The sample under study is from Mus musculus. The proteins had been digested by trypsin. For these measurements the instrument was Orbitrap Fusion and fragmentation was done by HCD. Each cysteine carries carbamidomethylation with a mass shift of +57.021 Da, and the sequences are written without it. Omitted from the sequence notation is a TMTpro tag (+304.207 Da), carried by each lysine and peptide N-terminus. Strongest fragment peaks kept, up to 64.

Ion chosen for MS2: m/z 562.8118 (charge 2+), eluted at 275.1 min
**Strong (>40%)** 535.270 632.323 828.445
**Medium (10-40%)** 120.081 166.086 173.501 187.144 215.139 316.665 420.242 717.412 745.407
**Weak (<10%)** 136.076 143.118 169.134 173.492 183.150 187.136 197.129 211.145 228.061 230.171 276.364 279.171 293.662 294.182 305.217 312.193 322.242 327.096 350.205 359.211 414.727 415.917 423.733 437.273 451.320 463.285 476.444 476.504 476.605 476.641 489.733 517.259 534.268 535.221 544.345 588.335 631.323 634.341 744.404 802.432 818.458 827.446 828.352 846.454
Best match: DDPITLF, secure
Modified residues: only the fixed ones
Backbone bonds with an ion: 6 of 6
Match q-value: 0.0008
Cleavage: one end was not made by the enzyme
Residues whose order the peaks leave open: none
Identified fragments: imm. F (120.08), y1 (166.09), int PI-CO (183.15), int IT-CO (187.14), int IT-H2O (197.13), int PI (211.15), int IT (215.14), y2 (279.17), int PIT-H2O (294.18), intact tag (305.22), int PIT (312.19), b1 (420.24), b2-H2O (517.26), b2 (535.27), b3 (632.32), a4 (717.41), b4 (745.41), a5 (818.46), b5-H2O (828.45), b5 (846.45)